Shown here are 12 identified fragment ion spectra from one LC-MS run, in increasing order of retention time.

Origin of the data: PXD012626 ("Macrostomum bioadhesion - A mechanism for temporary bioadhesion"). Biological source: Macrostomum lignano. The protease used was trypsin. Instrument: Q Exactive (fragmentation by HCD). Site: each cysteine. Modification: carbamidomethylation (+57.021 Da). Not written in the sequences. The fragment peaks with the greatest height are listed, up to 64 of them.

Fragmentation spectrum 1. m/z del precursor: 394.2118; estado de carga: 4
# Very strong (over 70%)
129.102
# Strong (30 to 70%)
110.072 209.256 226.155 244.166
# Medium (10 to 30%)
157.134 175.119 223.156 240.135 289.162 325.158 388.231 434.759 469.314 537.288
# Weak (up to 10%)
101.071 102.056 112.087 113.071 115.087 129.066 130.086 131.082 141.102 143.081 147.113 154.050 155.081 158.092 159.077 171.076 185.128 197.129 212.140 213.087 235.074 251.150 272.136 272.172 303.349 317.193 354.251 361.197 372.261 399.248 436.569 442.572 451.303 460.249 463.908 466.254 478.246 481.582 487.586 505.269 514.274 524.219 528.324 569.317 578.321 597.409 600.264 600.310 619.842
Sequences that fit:
- LASM(ox)KDDAEKPKPK (0.99)
Intensity explained: 48%
Peaks accounted for: 102.06: E immonium, 129.10: y1-H2O+, 130.09: y1-NH3+, 147.11: y1+, 157.13: a2+, 185.13: b2+, 226.16: y2-H2O+, 244.17: y2+, 354.25: y3-H2O+, 372.26: y3+, 399.25: y7++, 451.30: y4-H2O+, 463.91: y12+++, 469.31: y4+, 487.59: y13+++, 505.27: y9-H2O++, 514.27: y9++, 569.32: y10-H2O++, 578.32: y10++, 597.41: y5+

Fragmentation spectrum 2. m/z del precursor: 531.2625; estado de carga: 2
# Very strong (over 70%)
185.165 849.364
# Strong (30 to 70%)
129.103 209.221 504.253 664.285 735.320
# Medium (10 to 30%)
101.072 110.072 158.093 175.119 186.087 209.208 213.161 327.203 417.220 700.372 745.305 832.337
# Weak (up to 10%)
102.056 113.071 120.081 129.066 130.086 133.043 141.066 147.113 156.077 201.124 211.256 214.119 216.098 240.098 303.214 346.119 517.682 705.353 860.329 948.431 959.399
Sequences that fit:
- LVNACSGNAR (0.99)
Intensity explained: 65%
Peaks accounted for: 133.04: C(cam) immonium, 158.09: y1-NH3+, 175.12: y1+, 185.17: a2+, 186.09: int(NA), 213.16: b2+, 214.12: int(VN), 327.20: b3+, 346.12: int(NAC), 417.22: y4+, 504.25: y5+, 664.29: y6+, 735.32: y7+, 832.34: y8-NH3+, 849.36: y8+, 948.43: y9+

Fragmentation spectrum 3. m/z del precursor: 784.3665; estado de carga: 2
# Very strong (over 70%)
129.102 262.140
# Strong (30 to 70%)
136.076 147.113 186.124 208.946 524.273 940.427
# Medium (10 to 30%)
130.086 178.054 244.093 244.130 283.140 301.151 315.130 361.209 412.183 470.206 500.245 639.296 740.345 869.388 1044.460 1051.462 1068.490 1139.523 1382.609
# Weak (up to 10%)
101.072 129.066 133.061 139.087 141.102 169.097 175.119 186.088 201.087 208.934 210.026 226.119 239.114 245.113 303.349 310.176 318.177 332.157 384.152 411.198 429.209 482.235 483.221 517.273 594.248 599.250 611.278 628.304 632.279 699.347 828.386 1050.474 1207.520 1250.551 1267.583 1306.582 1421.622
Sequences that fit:
- GKDQAQAETDYVDK (0.99)
Intensity explained: 79%
Peaks accounted for: 101.07: Q immonium, 129.10: y1-H2O+, 130.09: y1-NH3+, 136.08: Y immonium, 147.11: y1+, 169.10: b2-NH3+, 186.12: b2+, 201.09: int(AE), 244.09: int(DQ), 244.13: y2-H2O+, 245.11: y2-NH3+, 262.14: y2+, 283.14: b3-H2O+, 301.15: b3+, 315.13: int(DQA), 361.21: y3+, 411.20: b4-H2O+, 412.18: b4-NH3+, 429.21: b4+, 482.24: b5-H2O+, 483.22: b5-NH3+, 500.25: b5+, 524.27: y4+, 611.28: b6-NH3+, 628.30: b6+, 639.30: y5+, 699.35: b7+, 740.35: y6+, 828.39: b8+, 869.39: y7+, 940.43: y8+, 1044.46: b10+, 1050.47: y9-H2O+, 1051.46: y9-NH3+, 1068.49: y9+, 1139.52: y10+, 1207.52: b11+, 1250.55: y11-NH3+, 1267.58: y11+, 1306.58: b12+, 1382.61: y12+, 1421.62: b13+

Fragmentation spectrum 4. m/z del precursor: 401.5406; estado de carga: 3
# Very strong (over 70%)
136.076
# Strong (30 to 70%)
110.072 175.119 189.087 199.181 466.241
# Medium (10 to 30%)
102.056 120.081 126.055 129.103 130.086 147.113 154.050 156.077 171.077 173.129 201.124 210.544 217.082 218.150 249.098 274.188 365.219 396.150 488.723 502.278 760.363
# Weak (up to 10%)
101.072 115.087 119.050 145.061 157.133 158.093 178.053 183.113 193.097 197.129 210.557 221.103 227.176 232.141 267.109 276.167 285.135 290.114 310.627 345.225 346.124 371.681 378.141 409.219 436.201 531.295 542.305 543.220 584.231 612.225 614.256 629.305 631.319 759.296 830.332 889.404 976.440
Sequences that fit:
- LLSEEEHFAK (0.99)
Intensity explained: 41%
Peaks accounted for: 102.06: E immonium, 110.07: H immonium, 120.08: F immonium, 129.10: y1-H2O+, 130.09: y1-NH3+, 147.11: y1+, 183.11: y3++, 199.18: a2+, 201.12: y2-NH3+, 218.15: y2+, 227.18: b2+, 346.12: int(SEE), 365.22: y3+, 371.68: y6-H2O++, 378.14: int(EEH-H2O), 396.15: int(EEH), 436.20: y7-H2O++, 488.72: y8++, 502.28: y4+, 543.22: int(EEHF), 631.32: y5+, 760.36: y6+, 889.40: y7+, 976.44: y8+

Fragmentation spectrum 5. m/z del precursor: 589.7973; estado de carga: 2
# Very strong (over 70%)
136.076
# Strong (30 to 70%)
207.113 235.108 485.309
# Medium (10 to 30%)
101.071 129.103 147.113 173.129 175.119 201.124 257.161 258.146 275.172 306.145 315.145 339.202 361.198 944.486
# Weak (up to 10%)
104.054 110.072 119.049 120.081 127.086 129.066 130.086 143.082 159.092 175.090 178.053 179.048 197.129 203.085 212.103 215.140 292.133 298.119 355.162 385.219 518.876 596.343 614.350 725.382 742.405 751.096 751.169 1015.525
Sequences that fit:
- YAAMQEPLQK (0.99)
Intensity explained: 77%
Peaks accounted for: 101.07: Q immonium, 104.05: M immonium, 129.10: y1-H2O+, 130.09: y1-NH3+, 136.08: Y immonium, 143.08: int(AA), 147.11: y1+, 175.09: int(AM-CO), 203.09: int(AM), 207.11: a2+, 235.11: b2+, 257.16: y2-H2O+, 258.15: y2-NH3+, 275.17: y2+, 306.15: b3+, 339.20: int(PLQ), 355.16: int(QEP), 485.31: y4+, 596.34: y5-H2O+, 614.35: y5+, 725.38: y6-NH3+, 742.41: y6+, 944.49: y8+, 1015.53: y9+

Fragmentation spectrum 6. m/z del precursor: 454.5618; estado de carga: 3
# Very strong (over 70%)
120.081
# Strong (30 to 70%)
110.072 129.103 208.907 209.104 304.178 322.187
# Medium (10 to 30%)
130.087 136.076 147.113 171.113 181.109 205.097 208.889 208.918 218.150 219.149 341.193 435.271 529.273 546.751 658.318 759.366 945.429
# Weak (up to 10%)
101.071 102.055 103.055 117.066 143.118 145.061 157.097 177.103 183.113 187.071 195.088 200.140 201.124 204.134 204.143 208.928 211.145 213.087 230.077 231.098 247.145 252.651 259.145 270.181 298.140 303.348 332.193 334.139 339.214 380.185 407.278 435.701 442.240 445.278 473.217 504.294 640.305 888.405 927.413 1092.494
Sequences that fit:
- IGVFGETESTHGK (0.99)
Intensity explained: 57%
Peaks accounted for: 102.06: E immonium, 110.07: H immonium, 120.08: F immonium, 129.10: y1-H2O+, 130.09: y1-NH3+, 143.12: a2+, 147.11: y1+, 157.10: int(GV), 171.11: b2+, 177.10: int(FG-CO), 187.07: int(GE), 195.09: int(HG), 204.13: y2+, 205.10: int(FG), 213.09: int(ET-H2O), 219.15: int(VF-CO), 231.10: int(ET), 247.15: int(VF), 270.18: b3+, 334.14: int(FGE), 341.19: y3+, 380.19: y7++, 435.70: y8-H2O++, 442.24: y4+, 473.22: y9++, 529.27: y5+, 546.75: y10++, 640.31: y6-H2O+, 658.32: y6+, 759.37: y7+, 888.41: y8+, 927.41: y9-H2O+, 945.43: y9+, 1092.49: y10+

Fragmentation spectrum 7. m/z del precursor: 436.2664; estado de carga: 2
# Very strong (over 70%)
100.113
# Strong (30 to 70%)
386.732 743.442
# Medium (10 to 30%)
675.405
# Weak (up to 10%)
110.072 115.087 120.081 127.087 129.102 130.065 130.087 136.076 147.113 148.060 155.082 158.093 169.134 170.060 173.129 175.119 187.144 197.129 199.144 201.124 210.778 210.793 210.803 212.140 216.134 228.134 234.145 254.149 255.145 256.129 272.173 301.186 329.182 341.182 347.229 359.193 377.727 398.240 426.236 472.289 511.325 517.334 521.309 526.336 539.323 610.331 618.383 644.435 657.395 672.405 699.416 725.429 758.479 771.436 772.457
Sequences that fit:
- VPGTGLLSK (0.99)
Intensity explained: 31%
Peaks accounted for: 129.10: y1-H2O+, 130.09: y1-NH3+, 147.11: y1+, 169.13: a2+, 197.13: b2+, 216.13: y2-H2O+, 234.15: y2+, 254.15: b3+, 256.13: int(PGT), 329.18: int(GTGL), 347.23: y3+, 377.73: y8-H2O++, 386.73: y8++, 426.24: int(PGTGL), 517.33: y5+, 539.32: int(PGTGLL), 618.38: y6+, 657.40: y7-H2O+, 675.41: y7+, 772.46: y8+

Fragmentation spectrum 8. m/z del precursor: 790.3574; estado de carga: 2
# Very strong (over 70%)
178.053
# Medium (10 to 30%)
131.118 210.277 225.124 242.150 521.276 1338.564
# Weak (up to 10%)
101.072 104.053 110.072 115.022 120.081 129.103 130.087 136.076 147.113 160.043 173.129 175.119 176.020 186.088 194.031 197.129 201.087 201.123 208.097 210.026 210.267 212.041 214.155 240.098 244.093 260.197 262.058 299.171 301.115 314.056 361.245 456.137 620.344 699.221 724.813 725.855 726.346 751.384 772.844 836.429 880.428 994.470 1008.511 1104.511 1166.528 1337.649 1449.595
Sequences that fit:
- LQGDGDNEMVCTIK (0.99)
Intensity explained: 36%
Peaks accounted for: 101.07: Q immonium, 104.05: M immonium, 129.10: y1-H2O+, 130.09: y1-NH3+, 147.11: y1+, 214.16: a2+, 225.12: b2-NH3+, 242.15: b2+, 260.20: y2+, 299.17: b3+, 301.12: int(QGD), 361.25: y3+, 521.28: y4+, 620.34: y5+, 724.81: y13-H2O++, 751.38: y6+, 880.43: y7+, 994.47: y8+, 1166.53: y10+, 1338.56: y12+, 1449.60: y13-NH3+

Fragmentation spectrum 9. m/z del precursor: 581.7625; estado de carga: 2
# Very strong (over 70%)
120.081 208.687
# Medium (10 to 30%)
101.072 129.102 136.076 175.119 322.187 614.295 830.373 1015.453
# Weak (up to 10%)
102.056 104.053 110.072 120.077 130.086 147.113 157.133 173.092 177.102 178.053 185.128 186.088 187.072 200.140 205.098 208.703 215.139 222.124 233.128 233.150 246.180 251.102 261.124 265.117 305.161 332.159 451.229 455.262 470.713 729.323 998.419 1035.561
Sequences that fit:
- FGQTDYEFR (0.99)
Intensity explained: 53%
Peaks accounted for: 101.07: Q immonium, 102.06: E immonium, 120.08: F immonium, 136.08: Y immonium, 175.12: y1+, 177.10: a2+, 186.09: int(GQ), 205.10: b2+, 305.16: a3+, 322.19: y2+, 451.23: y3+, 470.71: y7-H2O++, 614.30: y4+, 729.32: y5+, 830.37: y6+, 998.42: y8-NH3+, 1015.45: y8+

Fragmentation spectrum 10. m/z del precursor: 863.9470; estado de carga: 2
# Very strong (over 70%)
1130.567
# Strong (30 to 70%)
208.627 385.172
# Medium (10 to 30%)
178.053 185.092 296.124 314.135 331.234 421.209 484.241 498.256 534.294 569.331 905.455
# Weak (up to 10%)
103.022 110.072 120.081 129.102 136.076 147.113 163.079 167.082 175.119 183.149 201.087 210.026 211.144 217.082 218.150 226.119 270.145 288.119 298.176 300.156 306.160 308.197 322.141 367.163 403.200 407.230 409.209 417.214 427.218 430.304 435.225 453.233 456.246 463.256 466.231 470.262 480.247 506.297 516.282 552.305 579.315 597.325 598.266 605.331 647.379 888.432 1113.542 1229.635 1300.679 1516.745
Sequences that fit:
- LPSEAVPQPPLYEMR (0.99)
Intensity explained: 61%
Peaks accounted for: 136.08: Y immonium, 175.12: y1+, 183.15: a2+, 211.14: b2+, 288.12: int(SEA), 296.12: int(PSE-H2O), 298.18: b3+, 300.16: int(EAV), 306.16: y2+, 308.20: int(PPL), 314.14: int(PSE), 385.17: int(PSEA), 409.21: b4-H2O+, 427.22: b4+, 453.23: y7++, 470.26: a5+, 480.25: b5-H2O+, 484.24: int(PSEAV), 498.26: b5+, 569.33: a6+, 579.32: b6-H2O+, 597.33: b6+, 598.27: y4+, 888.43: y7-NH3+, 905.46: y7+, 1113.54: y9-NH3+, 1130.57: y9+, 1229.64: y10+, 1300.68: y11+, 1516.75: y13+

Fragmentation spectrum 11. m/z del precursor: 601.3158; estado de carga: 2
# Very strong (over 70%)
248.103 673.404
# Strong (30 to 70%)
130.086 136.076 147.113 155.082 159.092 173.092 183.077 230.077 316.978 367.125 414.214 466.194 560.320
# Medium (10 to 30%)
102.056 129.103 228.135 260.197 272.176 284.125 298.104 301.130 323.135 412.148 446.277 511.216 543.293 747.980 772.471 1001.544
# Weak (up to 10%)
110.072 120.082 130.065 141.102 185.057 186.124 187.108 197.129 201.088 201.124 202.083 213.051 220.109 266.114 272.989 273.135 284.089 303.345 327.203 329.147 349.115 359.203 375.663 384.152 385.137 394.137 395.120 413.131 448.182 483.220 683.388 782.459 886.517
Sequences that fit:
- EADNVLNWIK (0.99)
Intensity explained: 57%
Peaks accounted for: 102.06: a1+, 129.10: y1-H2O+, 130.09: y1-NH3+, 147.11: y1+, 159.09: W immonium, 173.09: a2+, 183.08: b2-H2O+, 201.09: b2+, 202.08: int(DN-CO), 228.14: int(LN), 230.08: int(DN), 260.20: y2+, 273.14: int(NW-CO), 298.10: b3-H2O+, 301.13: int(NW), 327.20: int(NVL), 329.15: int(DNV), 412.15: b4-H2O+, 413.13: b4-NH3+, 414.21: int(LNW), 446.28: y3+, 511.22: b5-H2O+, 543.29: y4-NH3+, 560.32: y4+, 673.40: y5+, 772.47: y6+, 886.52: y7+, 1001.54: y8+

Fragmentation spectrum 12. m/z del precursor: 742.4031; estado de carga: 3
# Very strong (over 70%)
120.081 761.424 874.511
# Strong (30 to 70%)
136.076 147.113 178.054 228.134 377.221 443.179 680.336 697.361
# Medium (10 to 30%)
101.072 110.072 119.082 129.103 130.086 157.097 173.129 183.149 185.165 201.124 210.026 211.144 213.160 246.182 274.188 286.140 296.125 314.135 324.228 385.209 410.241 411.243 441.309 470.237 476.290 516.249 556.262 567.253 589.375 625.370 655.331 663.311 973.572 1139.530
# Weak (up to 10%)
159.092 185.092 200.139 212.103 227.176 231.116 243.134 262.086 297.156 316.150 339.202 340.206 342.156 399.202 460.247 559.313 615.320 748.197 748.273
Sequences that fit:
- GGQNLNIPSEELVIGDIVMVK (0.99)
Intensity explained: 49%
Peaks accounted for: 101.07: Q immonium, 129.10: y1-H2O+, 130.09: y1-NH3+, 147.11: y1+, 246.18: y2+, 286.14: int(IGD), 296.13: int(PSE-H2O), 314.14: int(PSE), 377.22: y3+, 385.21: int(VIGD), 443.18: int(PSEE), 470.24: b5+, 476.29: y4+, 556.26: int(PSEEL), 567.25: b6-NH3+, 589.38: y5+, 655.33: int(PSEELV), 680.34: b7-NH3+, 697.36: b7+, 761.42: y7+, 874.51: y8+, 973.57: y9+, 1139.53: b11+